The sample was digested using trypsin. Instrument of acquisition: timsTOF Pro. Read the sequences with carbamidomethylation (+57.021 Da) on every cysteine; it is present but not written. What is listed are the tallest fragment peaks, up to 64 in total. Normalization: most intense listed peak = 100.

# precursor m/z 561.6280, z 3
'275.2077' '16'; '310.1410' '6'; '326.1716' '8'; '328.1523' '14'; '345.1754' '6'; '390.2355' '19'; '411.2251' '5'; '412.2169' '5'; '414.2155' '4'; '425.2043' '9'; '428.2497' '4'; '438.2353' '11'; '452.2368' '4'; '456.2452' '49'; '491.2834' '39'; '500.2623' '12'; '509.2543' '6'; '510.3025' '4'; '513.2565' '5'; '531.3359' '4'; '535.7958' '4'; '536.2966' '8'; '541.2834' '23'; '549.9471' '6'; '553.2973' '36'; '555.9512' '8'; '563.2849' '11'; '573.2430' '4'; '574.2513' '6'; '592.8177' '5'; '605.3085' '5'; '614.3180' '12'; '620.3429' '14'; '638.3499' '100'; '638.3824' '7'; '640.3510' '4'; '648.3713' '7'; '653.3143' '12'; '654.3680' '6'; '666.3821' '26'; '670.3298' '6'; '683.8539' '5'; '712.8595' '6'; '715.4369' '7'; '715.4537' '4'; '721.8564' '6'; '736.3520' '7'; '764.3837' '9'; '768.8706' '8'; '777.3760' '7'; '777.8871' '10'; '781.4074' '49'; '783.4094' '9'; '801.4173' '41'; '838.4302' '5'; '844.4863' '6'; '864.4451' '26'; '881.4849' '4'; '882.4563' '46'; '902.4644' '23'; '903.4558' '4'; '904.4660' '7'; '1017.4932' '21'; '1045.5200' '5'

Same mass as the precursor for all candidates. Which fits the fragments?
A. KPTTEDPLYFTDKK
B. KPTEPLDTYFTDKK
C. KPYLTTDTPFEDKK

B, i.e. KPTEPLDTYFTDKK.

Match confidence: near certain
Identified fragments: 638.35 = y5; 781.41 = b7; 456.25 = b4; 882.46 = b8; 801.42 = y6; 491.28 = y4; 553.30 = b5; 864.45 = b8-H2O; 666.38 = b6; 902.46 = y7; 1017.49 = y8; 390.24 = y3; 275.21 = y2; 620.34 = y5-H2O; 328.15 = PTE internal; 653.31 = PTEPLD internal; 614.32 = y10^2+; 438.24 = b4-H2O; 777.89 = y13^2+; 764.38 = b7-NH3; 425.20 = PTEP internal; 783.41 = y6-H2O; 326.17 = PLD internal; 555.95 = parent-NH3^3+; 648.37 = b6-H2O; 638.38 = a6; 670.33 = y11-NH3^2+; 310.14 = PTE-H2O internal; 509.25 = y8^2+; 345.18 = TDK internal; 605.31 = y10-H2O^2+; 1045.52 = b9; 428.25 = a4